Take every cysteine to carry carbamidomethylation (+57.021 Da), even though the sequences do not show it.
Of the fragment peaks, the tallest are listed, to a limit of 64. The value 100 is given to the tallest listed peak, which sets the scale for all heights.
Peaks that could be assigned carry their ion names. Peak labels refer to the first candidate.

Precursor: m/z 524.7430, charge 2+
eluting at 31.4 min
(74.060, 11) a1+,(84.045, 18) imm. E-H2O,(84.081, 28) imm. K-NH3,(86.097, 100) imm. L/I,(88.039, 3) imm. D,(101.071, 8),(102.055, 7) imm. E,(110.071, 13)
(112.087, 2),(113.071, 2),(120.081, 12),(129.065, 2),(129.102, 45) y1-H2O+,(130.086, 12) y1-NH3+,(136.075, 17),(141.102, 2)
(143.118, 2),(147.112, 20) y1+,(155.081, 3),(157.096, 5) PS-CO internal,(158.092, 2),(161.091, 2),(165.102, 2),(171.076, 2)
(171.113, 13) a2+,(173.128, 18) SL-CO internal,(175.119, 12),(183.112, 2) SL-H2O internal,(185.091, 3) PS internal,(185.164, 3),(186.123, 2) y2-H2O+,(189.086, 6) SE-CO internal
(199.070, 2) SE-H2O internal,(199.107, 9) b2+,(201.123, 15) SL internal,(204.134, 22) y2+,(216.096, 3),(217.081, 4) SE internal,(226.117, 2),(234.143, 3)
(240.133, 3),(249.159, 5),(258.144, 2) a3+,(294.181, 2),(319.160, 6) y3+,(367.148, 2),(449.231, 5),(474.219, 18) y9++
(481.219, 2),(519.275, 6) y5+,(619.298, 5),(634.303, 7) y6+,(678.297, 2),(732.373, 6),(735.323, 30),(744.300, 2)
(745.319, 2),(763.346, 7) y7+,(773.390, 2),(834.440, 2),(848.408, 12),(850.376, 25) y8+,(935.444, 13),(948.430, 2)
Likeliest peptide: TPSEDSLDGK
Confidence: near certain, 99%
Not ruled out: none close
PTMs: none
Formula: C42H69N11O20
Share of listed intensity explained: 69%
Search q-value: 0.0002
Precursor neutral mass: 1047.471 Da
Residues the ladder does not order: S6-L7

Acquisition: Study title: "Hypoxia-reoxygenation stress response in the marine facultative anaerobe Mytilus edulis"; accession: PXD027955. This sample is of Mytilus edulis origin. The sample: material: digestive gland mitochondria; extract: phosphoprotein enrichment; treatment: hypoxia-reoxygenation (10 min anoxia, 15 min reoxygenation). Proteins were digested with trypsin. The data come from Q Exactive.